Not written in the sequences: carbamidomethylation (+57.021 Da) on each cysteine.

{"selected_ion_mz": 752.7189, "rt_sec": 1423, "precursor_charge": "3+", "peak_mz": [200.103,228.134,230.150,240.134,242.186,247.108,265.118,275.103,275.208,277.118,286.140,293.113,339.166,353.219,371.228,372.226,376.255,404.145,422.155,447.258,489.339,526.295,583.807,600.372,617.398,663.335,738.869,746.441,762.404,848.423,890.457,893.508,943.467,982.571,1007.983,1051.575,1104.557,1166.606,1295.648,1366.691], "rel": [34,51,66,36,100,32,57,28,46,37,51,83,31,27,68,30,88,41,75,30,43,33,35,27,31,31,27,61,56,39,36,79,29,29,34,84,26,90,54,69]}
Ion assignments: 275.208: y2 +KK, 376.255: y3 +T, 489.339: y4 +I, 617.398: y5 +Q, 746.441: y6 +E, 893.508: y7 +F, 447.258: y7²⁺, 1051.575: y9 +GT, 526.295: y9²⁺, 1166.606: y10 +D, 583.807: y10²⁺, 1295.648: y11 +Q[Deamidated], 1366.691: y12 +A, 943.467: y16²⁺, 1007.983: y17²⁺ +E, 242.186: b2 +LK, 371.228: b3 +E, 663.335: b5 +YE, 762.404: b6 +V, 890.457: b7 +Q, 600.372: y5-NH3, 738.869: y13-H2O²⁺, 353.219: b3-H2O, 200.103: internal QA, 228.134: internal VQ, 230.150: internal TK, 265.118: internal EY-CO, 275.103: internal EY-H2O, 277.118: internal FE, 293.113: internal EY, 404.145: internal EYE-H2O, 422.155: internal EYE
Plausible peptides:
  LKEYEVQAQ[Deamidated]DGTFEQITKK (0.99)
PTMs: deamidation on Q9
Molecular formula: C100H158N24O35
Error: +1.2 ppm
Share of listed intensity explained: 86%
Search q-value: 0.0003
Stretches of unproven order: L1-K2, Y4-E5, G11-T12

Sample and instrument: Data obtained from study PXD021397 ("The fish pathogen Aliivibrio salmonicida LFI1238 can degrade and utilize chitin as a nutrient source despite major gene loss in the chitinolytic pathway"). Sample from Aliivibrio salmonicida LFI1238. Recorded for this sample: strain: LFI1238; medium: minimal medium with 1% beta-chitin as sole carbon source; time: mid-exponential phase. Proteolysis: trypsin. MS2 spectra: HCD, acquired on Q Exactive.